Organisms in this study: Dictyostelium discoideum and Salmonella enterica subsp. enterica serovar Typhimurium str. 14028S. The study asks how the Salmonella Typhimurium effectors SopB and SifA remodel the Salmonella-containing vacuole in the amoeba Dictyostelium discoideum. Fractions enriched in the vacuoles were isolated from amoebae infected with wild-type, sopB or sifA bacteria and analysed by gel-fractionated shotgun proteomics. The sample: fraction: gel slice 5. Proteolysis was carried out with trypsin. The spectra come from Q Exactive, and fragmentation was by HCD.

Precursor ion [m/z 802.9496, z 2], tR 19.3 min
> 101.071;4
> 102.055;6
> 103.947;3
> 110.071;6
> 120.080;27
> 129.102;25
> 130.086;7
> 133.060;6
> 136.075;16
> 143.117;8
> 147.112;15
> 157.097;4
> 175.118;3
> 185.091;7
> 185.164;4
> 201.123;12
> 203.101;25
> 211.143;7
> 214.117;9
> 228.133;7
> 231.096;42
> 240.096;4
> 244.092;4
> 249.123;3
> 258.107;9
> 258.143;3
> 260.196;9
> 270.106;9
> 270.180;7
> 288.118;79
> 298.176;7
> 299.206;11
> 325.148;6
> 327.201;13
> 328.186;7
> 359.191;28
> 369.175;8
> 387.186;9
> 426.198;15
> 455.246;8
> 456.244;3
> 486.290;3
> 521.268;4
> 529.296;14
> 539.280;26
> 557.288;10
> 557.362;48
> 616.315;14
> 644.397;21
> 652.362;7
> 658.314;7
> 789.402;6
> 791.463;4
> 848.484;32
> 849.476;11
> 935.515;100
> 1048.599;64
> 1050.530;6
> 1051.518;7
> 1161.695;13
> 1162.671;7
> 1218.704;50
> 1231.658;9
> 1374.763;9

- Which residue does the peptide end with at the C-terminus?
  Lysine, written K.

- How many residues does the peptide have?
  It contains 16 residues.

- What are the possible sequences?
  TEGVGLISGFSPSILK, probability 0.99

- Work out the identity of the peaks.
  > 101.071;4 unassigned
> 102.055;6 E immonium
> 103.947;3 unassigned
> 110.071;6 unassigned
> 120.080;27 F immonium
> 129.102;25 y1-H2O
> 130.086;7 y1-NH3
> 133.060;6 unassigned
> 136.075;16 unassigned
> 143.117;8 unassigned
> 147.112;15 y1
> 157.097;4 int(GV)
> 175.118;3 unassigned
> 185.091;7 int(SP)
> 185.164;4 unassigned
> 201.123;12 int(IS)
> 203.101;25 a2
> 211.143;7 unassigned
> 214.117;9 int(GVG)
> 228.133;7 unassigned
> 231.096;42 b2
> 240.096;4 unassigned
> 244.092;4 unassigned
> 249.123;3 unassigned
> 258.107;9 unassigned
> 258.143;3 int(ISG)
> 260.196;9 y2
> 270.106;9 b3-H2O
> 270.180;7 int(VGL)
> 288.118;79 b3
> 298.176;7 int(PSI)
> 299.206;11 unassigned
> 325.148;6 unassigned
> 327.201;13 int(GVGL)
> 328.186;7 unassigned
> 359.191;28 a4
> 369.175;8 b4-H2O
> 387.186;9 b4
> 426.198;15 b5-H2O
> 455.246;8 unassigned
> 456.244;3 unassigned
> 486.290;3 unassigned
> 521.268;4 unassigned
> 529.296;14 a6
> 539.280;26 b6-H2O
> 557.288;10 b6
> 557.362;48 y5
> 616.315;14 unassigned
> 644.397;21 y6
> 652.362;7 b7-H2O
> 658.314;7 unassigned
> 789.402;6 unassigned
> 791.463;4 y7
> 848.484;32 y8
> 849.476;11 unassigned
> 935.515;100 y9
> 1048.599;64 y10
> 1050.530;6 unassigned
> 1051.518;7 unassigned
> 1161.695;13 unassigned
> 1162.671;7 unassigned
> 1218.704;50 y12
> 1231.658;9 unassigned
> 1374.763;9 unassigned